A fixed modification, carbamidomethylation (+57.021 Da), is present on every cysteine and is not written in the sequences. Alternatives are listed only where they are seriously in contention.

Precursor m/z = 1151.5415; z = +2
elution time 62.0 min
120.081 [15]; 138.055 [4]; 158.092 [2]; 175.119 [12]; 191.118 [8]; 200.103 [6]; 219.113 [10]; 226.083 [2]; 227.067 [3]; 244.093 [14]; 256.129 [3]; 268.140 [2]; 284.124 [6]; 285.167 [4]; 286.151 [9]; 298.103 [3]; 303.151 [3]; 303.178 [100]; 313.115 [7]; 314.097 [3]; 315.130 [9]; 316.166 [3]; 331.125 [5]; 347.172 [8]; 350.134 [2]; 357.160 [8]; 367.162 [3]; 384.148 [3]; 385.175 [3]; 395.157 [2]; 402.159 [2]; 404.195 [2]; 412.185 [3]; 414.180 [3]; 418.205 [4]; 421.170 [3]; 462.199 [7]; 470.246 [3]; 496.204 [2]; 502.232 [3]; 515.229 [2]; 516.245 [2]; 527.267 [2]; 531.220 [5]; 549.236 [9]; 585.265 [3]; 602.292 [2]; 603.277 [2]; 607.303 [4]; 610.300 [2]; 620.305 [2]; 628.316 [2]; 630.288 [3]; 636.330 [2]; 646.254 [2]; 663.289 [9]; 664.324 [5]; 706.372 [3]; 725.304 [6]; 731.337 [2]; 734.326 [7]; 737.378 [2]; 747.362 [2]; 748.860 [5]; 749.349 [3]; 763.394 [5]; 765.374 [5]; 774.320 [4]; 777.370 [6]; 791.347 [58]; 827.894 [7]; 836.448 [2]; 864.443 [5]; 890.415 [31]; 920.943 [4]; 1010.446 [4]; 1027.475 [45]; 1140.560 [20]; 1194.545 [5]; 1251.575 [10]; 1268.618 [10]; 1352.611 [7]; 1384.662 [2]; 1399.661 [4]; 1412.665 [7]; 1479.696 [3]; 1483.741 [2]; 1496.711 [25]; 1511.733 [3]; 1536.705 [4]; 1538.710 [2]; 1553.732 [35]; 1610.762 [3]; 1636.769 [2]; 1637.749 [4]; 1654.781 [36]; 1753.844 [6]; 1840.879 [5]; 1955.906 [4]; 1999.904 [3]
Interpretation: FAQDSVTGPMQLHVGANMDQR
Posterior probability: 0.99
Modified residues: none; Molecular formula: C96H152N30O32S2; Precursor mass error: +2.3 ppm; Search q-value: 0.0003; Taxon: Treponema denticola; Measured neutral mass: 2301.068 Da; Stretches of unproven order: F1-A2
Peak assignments: [(120.081, "immonium F"), (158.092, "y1-NH3"), (175.119, "y1"), (191.118, "a2"), (200.103, "internal-AQ"), (219.113, "b2"), (244.093, "internal-QD"), (256.129, "internal-TGP"), (285.167, "y2-H2O"), (286.151, "y2-NH3"), (303.178, "y2"), (313.115, "internal-QDS-H2O"), (315.130, "internal-AQD"), (331.125, "internal-QDS"), (347.172, "b3"), (357.160, "internal-PMQ"), (414.180, "internal-GPMQ"), (418.205, "y3"), (462.199, "b4"), (470.246, "internal-PMQL"), (531.220, "b5-H2O"), (549.236, "b5"), (607.303, "internal-PMQLH"), (630.288, "b6-H2O"), (663.289, "y5"), (706.372, "internal-PMQLHV"), (731.337, "b7-H2O"), (734.326, "y6"), (747.362, "b14-H2O²⁺"), (748.860, "y13²⁺"), (749.349, "b7"), (774.320, "y7-NH3"), (777.370, "y14²⁺"), (791.347, "y7"), (827.894, "y15²⁺"), (890.415, "y8"), (920.943, "y17²⁺"), (1010.446, "y9-NH3"), (1027.475, "y9"), (1140.560, "y10"), (1268.618, "y11"), (1384.662, "a13"), (1399.661, "y12"), (1412.665, "b13"), (1479.696, "y13-NH3"), (1483.741, "a14"), (1496.711, "y13"), (1511.733, "b14"), (1536.705, "y14-NH3"), (1553.732, "y14"), (1636.769, "y15-H2O"), (1637.749, "y15-NH3"), (1654.781, "y15"), (1753.844, "b17"), (1840.879, "y17"), (1955.906, "y18"), (1999.904, "b19")]

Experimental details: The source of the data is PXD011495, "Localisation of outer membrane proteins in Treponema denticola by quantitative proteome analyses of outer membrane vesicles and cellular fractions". The sample was taken from Treponema denticola ATCC 35405. The protein sample was treated with trypsin for digestion. Note that the data were acquired on Q Exactive with HCD fragmentation.